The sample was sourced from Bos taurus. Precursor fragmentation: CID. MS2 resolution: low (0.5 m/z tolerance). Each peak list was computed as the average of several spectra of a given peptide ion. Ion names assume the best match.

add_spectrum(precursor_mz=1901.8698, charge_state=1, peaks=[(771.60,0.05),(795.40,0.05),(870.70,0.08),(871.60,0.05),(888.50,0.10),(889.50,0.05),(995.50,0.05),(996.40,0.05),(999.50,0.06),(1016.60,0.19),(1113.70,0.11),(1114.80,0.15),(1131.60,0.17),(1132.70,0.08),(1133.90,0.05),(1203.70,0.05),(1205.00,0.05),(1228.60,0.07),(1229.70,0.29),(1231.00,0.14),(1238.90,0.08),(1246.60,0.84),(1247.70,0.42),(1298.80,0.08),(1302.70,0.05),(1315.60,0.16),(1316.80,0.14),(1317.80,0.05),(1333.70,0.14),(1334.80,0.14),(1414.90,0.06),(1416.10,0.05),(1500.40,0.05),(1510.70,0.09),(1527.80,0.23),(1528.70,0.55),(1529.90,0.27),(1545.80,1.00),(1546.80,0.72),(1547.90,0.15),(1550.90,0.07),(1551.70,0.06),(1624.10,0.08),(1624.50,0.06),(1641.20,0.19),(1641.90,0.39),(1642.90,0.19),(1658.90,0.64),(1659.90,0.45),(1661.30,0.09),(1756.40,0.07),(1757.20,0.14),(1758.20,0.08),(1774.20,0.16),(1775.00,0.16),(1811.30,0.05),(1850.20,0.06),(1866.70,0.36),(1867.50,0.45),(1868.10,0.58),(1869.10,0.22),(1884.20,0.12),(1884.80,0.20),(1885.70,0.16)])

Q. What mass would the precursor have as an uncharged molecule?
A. The value is 1900.863 Da, the product of (m/z − 1.00728) and 1.

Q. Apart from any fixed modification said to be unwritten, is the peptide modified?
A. Yes, the peptide bears carbamidomethylation on C3.

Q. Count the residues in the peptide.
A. The peptide has 16 residues.

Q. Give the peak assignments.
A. b7 888.50 | b7 13C 889.50 | b8 1016.60 | b9-H2O 1113.70 | b9 1131.60 | b9 13C 1132.70 | b10-H2O 1228.60 | b10 1246.60 | b10 13C 1247.70 | b11-H2O 1315.60 | b11 1333.70 | b11 13C 1334.80 | b13-H2O 1527.80 | b13-NH3 1528.70 | b13 1545.80 | b13 13C 1546.80 | y14-NH3 1641.90 | y14-NH3 13C 1642.90 | y14 1658.90 | y14 13C 1659.90

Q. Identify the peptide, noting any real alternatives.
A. NEC(cam)FLSHKDDSPDLPK
Estimated confidence: 95%
Not ruled out: NC(cam)EFLSHKDDSPDLPK 5%
Two adjacent residues could be the other way round.

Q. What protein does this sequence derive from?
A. Albumin (ALB, P02769), residues 123 to 138.